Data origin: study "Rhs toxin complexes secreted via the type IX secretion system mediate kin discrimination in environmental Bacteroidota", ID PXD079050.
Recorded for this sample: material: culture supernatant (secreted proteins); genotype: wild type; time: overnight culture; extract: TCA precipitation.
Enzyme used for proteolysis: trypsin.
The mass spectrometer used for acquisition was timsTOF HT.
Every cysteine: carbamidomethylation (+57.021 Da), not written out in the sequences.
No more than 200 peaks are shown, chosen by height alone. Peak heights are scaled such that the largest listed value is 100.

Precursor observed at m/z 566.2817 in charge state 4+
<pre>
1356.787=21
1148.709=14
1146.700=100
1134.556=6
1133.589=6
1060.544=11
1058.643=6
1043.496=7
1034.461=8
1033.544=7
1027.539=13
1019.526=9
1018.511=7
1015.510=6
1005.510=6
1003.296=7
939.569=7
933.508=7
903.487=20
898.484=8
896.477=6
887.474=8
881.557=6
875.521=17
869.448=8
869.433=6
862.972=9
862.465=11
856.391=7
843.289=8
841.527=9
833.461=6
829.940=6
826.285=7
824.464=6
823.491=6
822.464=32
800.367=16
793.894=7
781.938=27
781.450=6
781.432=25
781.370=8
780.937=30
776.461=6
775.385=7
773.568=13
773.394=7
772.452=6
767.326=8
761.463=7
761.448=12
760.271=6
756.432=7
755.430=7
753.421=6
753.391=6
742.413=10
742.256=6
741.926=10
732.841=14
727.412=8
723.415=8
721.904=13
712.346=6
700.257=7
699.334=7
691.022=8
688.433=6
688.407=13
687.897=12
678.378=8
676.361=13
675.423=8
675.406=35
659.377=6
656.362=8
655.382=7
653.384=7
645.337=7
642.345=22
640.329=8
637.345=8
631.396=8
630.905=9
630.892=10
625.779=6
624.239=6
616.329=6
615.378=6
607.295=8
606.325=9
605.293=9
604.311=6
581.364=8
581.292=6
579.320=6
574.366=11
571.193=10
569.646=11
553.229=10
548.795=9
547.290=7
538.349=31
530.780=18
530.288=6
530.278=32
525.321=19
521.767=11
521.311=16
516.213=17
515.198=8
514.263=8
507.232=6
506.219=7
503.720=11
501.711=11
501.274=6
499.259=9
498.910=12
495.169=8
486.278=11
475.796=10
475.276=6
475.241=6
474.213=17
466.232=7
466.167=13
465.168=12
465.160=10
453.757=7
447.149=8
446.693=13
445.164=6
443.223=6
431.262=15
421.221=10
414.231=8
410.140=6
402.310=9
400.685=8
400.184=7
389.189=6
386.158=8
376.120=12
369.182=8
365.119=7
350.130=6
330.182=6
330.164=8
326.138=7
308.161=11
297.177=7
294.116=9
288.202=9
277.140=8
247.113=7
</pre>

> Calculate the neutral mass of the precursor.
2261.098 Da; that is (m/z − 1.00728) times 4.

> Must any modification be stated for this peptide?
Negative.

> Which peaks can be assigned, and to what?
288.202 → y2
538.349 → y4
675.406 → y5
822.464 → y6
475.796 → y7++
525.321 → y8++
1146.700 → y9
687.897 → y11++
780.937 → y13++
862.465 → y14++
410.140 → b3
521.311 → y4-NH3
1356.787 → y11-H2O
376.120 → internal-MDE
465.160 → internal-DEYG
781.432 → y13++ isotope
781.938 → y13++ 2nd isotope
862.972 → y14++ isotope

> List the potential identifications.
YMDEYGEDIPVKFHHLIR - high